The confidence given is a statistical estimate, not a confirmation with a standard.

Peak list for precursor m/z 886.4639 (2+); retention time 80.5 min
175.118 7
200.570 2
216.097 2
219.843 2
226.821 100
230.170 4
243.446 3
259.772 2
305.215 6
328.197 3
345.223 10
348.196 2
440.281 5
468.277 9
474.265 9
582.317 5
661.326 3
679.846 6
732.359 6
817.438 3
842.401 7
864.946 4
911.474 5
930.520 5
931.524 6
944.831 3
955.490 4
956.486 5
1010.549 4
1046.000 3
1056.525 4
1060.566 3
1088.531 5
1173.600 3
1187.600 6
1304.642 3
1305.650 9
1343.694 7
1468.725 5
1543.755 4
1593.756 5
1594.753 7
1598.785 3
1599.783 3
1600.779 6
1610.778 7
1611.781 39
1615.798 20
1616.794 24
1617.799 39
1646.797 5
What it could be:
1. [+304.2071]-YNMELTLEEAVR, 99%
Modifications: a TMTpro tag on the N-terminus; Share of listed intensity explained: 18%; Backbone bonds with an ion: 8 of 11; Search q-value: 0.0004
Identified fragments: 175.118 is y1, 305.215 is whole tag, 328.197 is y3-NH3, 345.223 is y3, 440.281 is a1, 468.277 is b1, 474.265 is y4, 582.317 is b2, 817.438 is y7, 842.401 is b4, 930.520 is y8, 955.490 is b5, 1056.525 is b6, 1304.642 is y11

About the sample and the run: Digestion was done with trypsin. MS used: Orbitrap Fusion Lumos.